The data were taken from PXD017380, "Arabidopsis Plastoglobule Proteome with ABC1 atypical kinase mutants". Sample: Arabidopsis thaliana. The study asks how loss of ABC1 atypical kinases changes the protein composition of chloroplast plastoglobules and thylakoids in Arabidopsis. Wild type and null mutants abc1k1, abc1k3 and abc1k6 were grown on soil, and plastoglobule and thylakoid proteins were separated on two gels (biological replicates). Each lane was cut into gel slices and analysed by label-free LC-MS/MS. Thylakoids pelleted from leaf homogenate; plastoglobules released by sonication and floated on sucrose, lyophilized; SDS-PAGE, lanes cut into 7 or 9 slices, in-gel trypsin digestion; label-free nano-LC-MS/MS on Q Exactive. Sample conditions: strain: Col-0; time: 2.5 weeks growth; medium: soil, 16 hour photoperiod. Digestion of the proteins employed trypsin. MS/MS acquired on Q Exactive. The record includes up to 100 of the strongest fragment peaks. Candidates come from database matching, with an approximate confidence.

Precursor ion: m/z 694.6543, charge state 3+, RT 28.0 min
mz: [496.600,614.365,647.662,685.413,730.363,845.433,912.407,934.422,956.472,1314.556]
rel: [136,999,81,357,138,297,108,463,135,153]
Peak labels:
614.365	y5+
845.433	y7+
730.363	y12++
934.422	y15++
956.472	y8-NH3+
1314.556	y11-NH3+
Peptide: DVC[+57.0215]TFKENDQC[+57.0215]APQTLR - 0.90
Chemical formula: C85H136N26O31S2 | Precursor error: +5.0 ppm | Matched intensity: 76% | Backbone bonds with an ion: 4 of 16 | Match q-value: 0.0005 | Protein match: L-ascorbate oxidase (AAO, Q8LPL3) | Position in protein: 210-226 | Protein's organism: Arabidopsis thaliana | Neutral mass: 2080.941 Da